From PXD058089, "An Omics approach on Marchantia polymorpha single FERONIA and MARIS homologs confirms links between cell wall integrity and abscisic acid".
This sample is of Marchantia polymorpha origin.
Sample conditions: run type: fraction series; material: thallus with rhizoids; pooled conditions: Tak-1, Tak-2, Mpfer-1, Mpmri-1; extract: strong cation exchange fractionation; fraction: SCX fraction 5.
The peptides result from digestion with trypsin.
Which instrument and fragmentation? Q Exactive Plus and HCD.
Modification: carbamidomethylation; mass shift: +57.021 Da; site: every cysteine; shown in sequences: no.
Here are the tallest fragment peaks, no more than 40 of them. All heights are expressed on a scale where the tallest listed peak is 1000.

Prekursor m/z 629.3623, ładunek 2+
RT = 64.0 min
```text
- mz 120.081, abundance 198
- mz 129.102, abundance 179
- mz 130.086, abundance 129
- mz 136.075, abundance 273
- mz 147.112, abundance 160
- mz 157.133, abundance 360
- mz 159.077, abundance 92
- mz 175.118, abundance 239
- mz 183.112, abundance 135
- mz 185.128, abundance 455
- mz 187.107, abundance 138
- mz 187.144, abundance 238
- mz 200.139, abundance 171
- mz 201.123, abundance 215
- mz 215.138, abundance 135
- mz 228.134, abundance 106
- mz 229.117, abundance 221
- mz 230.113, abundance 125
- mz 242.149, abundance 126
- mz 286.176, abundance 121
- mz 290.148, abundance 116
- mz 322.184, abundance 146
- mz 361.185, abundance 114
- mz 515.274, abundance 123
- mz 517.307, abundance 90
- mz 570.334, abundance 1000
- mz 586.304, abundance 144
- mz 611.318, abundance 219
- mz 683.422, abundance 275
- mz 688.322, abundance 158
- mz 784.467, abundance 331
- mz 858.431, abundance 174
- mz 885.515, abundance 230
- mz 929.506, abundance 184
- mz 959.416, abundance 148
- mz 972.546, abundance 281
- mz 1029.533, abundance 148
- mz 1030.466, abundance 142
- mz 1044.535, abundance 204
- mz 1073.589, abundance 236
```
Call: LATSTTLPNLAR
Probability correct: 99%
Modifications: none
Elemental formula: C54H96N16O18
Theoretical neutral mass: 1256.7089 Da
Precursor mass error: +1.0 ppm
Intensity explained: 46%
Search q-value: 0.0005
Taxon: Marchantia polymorpha
Observed mass: 1256.710 Da
Order taken from the database: L1-A2, P8-A11
Ion assignments: {"y1": 175.118, "y5": 570.334, "y6": 683.422, "y7": 784.467, "y8": 885.515, "y9": 972.546, "y10": 1073.589, "b2": 185.128, "b3": 286.176, "a2": 157.133, "internal-NL-CO": 200.139, "internal-NL": 228.134}
Probably mixed in: TISVGLPTEEGR, 2+, precursor 629.83. Ions: b2 215.138, y3 361.185, y6 688.322, y8 858.431, y10 1044.535